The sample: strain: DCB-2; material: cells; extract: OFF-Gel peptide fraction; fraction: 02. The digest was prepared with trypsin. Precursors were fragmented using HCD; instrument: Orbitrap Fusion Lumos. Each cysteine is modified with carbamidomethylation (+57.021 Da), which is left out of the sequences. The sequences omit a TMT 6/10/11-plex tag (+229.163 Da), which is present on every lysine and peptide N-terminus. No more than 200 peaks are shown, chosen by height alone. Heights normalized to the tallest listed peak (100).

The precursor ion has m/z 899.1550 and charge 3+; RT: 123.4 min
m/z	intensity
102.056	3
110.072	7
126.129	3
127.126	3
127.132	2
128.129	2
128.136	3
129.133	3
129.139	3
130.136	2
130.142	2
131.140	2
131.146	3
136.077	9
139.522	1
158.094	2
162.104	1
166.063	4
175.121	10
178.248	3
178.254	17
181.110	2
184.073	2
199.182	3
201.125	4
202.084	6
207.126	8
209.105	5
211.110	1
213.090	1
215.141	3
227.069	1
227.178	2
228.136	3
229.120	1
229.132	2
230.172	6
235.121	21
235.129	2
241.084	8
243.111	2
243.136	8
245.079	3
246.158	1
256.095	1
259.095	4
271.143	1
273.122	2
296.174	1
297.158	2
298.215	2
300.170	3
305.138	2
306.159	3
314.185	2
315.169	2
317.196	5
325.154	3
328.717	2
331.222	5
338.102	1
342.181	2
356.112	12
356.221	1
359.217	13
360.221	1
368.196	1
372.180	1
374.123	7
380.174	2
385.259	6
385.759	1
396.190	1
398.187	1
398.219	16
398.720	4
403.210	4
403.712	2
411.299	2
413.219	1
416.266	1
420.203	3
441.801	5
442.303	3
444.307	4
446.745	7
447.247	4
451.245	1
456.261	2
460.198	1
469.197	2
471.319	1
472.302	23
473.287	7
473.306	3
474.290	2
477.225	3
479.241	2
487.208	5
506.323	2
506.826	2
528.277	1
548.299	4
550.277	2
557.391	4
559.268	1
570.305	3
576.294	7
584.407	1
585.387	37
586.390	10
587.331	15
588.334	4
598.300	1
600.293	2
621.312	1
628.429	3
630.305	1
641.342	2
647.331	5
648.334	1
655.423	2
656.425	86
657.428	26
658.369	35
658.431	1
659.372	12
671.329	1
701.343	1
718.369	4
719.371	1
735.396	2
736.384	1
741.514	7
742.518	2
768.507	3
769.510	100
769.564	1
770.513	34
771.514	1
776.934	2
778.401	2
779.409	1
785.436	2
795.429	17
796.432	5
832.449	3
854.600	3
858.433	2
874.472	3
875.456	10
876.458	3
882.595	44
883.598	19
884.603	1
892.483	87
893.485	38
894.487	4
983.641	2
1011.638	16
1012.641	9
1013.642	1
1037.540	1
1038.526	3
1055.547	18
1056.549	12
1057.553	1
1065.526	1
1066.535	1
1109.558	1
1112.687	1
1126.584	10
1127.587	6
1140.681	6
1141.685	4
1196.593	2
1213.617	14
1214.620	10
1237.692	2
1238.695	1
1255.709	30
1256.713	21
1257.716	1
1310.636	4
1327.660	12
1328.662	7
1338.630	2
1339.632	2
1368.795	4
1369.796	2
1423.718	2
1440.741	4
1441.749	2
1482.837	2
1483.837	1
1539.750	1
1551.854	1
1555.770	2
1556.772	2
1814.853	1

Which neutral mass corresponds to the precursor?
2694.443 Da, where the mass equals 3 times (m/z − 1.00728).

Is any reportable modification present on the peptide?
The answer is no.

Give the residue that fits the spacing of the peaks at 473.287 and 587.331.
A difference of 114.044 is observed; it matches asparagine (N), residue mass 114.043.

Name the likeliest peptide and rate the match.
- ELLALIEEDLNSAYPHANGVAAR	99%

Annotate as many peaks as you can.
y1: 175.121
y2: 246.158
y3: 317.196
y4: 416.266
y5: 473.287
y6: 587.331
y7: 658.369
y8: 795.429
y8++: 398.219
y9: 892.483
y9++: 446.745
y10: 1055.547
y10++: 528.277
y11: 1126.584
y12: 1213.617
y13: 1327.660
y14: 1440.741
y15: 1555.770
b1: 359.217
b2: 472.302
b3: 585.387
b4: 656.425
b5: 769.510
b6: 882.595
b7: 1011.638
b8: 1140.681
b9: 1255.709
b10: 1368.795
b11: 1482.837
y1-NH3: 158.094
y2-NH3: 229.132
y3-NH3: 300.170
y5-NH3: 456.261
y6-NH3: 570.305
y7-NH3: 641.342
y8-NH3: 778.401
y9-NH3: 875.456
y10-NH3: 1038.526
y11-NH3: 1109.558
y12-NH3: 1196.593
y13-NH3: 1310.636
y14-NH3: 1423.718
b9-H2O: 1237.692
b12-H2O: 1551.854
a1: 331.222
a2: 444.307
a3: 557.391
a4: 628.429
a5: 741.514
a6: 854.600
a7: 983.641
a8: 1112.687
internal-HA-CO: 181.110
internal-NS-H2O: 184.073
internal-LL-CO: 199.182
internal-DL-CO: 201.125
internal-NS: 202.084
internal-PH-CO: 207.126
internal-HA: 209.105
internal-IE-CO: 215.141
internal-ED-H2O: 227.069
internal-LL: 227.178
internal-LN: 228.136
internal-DL: 229.120
internal-PH: 235.121
internal-EE-H2O: 241.084
internal-ANG: 243.111
internal-IE: 243.136
internal-ED: 245.079
internal-EE: 259.095
internal-NGV: 271.143
internal-NSA: 273.122
internal-LNS-H2O: 297.158
internal-LLA: 298.215
internal-PHA: 306.159
internal-LNS: 315.169
internal-ANGV: 342.181
internal-EED-H2O: 356.112
internal-LIE: 356.221
internal-IEE: 372.180
internal-EED: 374.123
internal-HANG: 380.174
internal-YPH: 398.187
internal-LLAL: 411.299
internal-PHAN: 420.203
internal-PHANG: 477.225
internal-IEED: 487.208
internal-PHANGV: 576.294
imm(E): 102.056
imm(H): 110.072
imm(Y): 136.077
intact tag: 230.172
reporter: 126.129
reporter: 127.126
reporter: 127.132
reporter: 128.129
reporter: 128.136
reporter: 129.133
reporter: 129.139
reporter: 130.136
reporter: 130.142
reporter: 131.140
reporter: 131.146
b1 isotope: 360.221
y8++ isotope: 398.720
y9++ isotope: 447.247
b2 isotope: 473.306
y5 isotope: 474.290
b3 isotope: 586.390
y6 isotope: 588.334
b4 isotope: 657.428
b4 2nd isotope: 658.431
y7 isotope: 659.372
a5 isotope: 742.518
b5 isotope: 770.513
b5 2nd isotope: 771.514
y8-NH3 isotope: 779.409
y8 isotope: 796.432
y9-NH3 isotope: 876.458
b6 isotope: 883.598
b6 2nd isotope: 884.603
y9 isotope: 893.485
y9 2nd isotope: 894.487
b7 isotope: 1012.641
b7 2nd isotope: 1013.642
y10 isotope: 1056.549
y10 2nd isotope: 1057.553
y11 isotope: 1127.587
b8 isotope: 1141.685
y12 isotope: 1214.620
b9-H2O isotope: 1238.695
b9 isotope: 1256.713
b9 2nd isotope: 1257.716
y13 isotope: 1328.662
b10 isotope: 1369.796
y14 isotope: 1441.749
b11 isotope: 1483.837
y15 isotope: 1556.772

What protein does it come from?
Rubredoxin-type Fe(Cys)4 protein (Dhaf_2234, B8FSQ6), residues 124 to 146.